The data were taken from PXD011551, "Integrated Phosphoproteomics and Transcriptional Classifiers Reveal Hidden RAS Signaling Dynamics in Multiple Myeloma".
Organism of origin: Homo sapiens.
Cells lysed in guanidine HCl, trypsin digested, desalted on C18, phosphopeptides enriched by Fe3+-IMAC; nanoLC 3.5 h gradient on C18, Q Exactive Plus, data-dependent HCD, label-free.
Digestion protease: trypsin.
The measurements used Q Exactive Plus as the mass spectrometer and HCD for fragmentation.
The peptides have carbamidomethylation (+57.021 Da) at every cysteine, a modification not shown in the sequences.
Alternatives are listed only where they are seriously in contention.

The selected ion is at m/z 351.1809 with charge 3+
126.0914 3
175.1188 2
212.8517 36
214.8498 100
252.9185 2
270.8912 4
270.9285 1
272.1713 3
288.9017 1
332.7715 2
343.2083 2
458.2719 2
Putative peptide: (+42.01)-M(+15.99)EVPPPAPR
Estimated confidence: strong
Modified residues: acetylation on the N-terminus and oxidation on M1 | Molecular formula: C46H74N12O14S | Theoretical neutral mass: 1050.5168 Da | Error: +3.8 ppm | Cleavages seen: 3 of 8 | Taxon: Homo sapiens | Precursor neutral mass: 1050.521 Da
Fragment annotation:
mz,ion
272.1713,y2
343.2083,y3
175.1188,y1